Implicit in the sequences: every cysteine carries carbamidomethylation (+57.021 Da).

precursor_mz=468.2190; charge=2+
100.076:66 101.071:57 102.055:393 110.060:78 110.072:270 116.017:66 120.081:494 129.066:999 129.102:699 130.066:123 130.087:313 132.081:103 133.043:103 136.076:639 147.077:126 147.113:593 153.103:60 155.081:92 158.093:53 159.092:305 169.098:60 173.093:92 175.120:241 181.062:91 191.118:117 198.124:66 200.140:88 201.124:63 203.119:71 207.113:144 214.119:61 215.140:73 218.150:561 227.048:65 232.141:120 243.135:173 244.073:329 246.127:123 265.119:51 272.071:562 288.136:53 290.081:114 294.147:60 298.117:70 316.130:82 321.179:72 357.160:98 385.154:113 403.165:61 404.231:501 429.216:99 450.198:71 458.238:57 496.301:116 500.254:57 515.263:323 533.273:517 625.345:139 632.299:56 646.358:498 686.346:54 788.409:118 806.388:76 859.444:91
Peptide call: ECIEWAK (prob. 99%)
Mods: only the fixed ones
Chemical formula: C41H62N10O13S
Calculated mass: 934.4219 Da
Mass error: +1.7 ppm
Matched intensity: 53%
Bond coverage: 6 of 6
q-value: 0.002
From protein: PCI domain-containing protein (101735320, A0A8R2G7Z2)
Location: 111-117
Organism: Bombyx mori
Precursor neutral mass: 934.423 Da
Stretches of unproven order: none
Fragment matches: a(1) = 102.06 | y(1)-H2O = 129.10 | y(1)-NH3 = 130.09 | Imm-C(cam) = 133.04 | y(1) = 147.11 | Imm-W = 159.09 | y(2)-H2O = 200.14 | y(2)-NH3 = 201.12 | IE-CO internal = 215.14 | y(2) = 218.15 | IE internal = 243.14 | b(2)-H2O = 272.07 | EW-CO internal = 288.14 | b(2) = 290.08 | EW-H2O internal = 298.12 | EW internal = 316.13 | b(3)-H2O = 385.15 | b(3) = 403.17 | y(3) = 404.23 | IEW internal = 429.22 | IEWA internal = 500.25 | y(4)-H2O = 515.26 | y(4) = 533.27 | y(5) = 646.36 | y(6) = 806.39
Probably co-isolated: VNEAGAAYEALHR, charge 3, m/z 467.57; its peaks: y(1) = 175.12 | b(2) = 214.12 | y(4) = 496.30 | y(5) = 625.35 | y(6) = 788.41 | y(7) = 859.44

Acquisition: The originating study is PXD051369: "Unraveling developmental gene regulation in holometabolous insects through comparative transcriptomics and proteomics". Origin (species): Bombyx mori. Conditions of this sample: material: whole animal; time: pupa, day 3 post-pupation; stage: pupa. Digestion: trypsin. MS2 spectra: HCD, acquired on Orbitrap Exploris 480.